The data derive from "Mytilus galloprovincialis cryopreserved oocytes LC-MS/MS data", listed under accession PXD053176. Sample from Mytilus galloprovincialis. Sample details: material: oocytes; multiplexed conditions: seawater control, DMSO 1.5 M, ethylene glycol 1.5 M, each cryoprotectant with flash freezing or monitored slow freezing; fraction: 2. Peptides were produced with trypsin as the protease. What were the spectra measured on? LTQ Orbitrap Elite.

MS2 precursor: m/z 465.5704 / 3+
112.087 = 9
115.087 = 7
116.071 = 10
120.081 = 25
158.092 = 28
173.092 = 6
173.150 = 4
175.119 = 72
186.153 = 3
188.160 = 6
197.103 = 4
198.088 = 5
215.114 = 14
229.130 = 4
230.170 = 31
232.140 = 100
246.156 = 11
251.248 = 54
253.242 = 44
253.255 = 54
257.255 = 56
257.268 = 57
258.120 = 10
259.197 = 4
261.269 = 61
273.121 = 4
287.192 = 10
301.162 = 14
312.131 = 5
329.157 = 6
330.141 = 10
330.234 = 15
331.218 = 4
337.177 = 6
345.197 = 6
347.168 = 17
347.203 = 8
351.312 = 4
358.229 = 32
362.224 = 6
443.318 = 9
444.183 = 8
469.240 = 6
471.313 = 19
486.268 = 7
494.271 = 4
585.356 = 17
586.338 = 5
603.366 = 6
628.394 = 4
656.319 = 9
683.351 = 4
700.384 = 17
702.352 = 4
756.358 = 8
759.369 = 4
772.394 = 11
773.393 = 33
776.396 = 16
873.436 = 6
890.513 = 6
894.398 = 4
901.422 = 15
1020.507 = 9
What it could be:
1. [+229.1629]-DRGDNNFTAR (secure)
Modifications: a TMT 6/10/11-plex tag on the N-terminus | Theoretical neutral mass: 1393.6901 Da | Bonds covered: 7 of 9 | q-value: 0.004
Explained peaks: imm(R-NH3) (112.087); imm(F) (120.081); y1-NH3+ (158.092); y1+ (175.119); y2-NH3+ (229.130); tag ion (230.170); y2+ (246.156); b4++ (337.177); b1+ (345.197); y3+ (347.203); y4+ (494.271); b4-NH3+ (656.319); a6+ (873.436); y8+ (894.398); b6+ (901.422)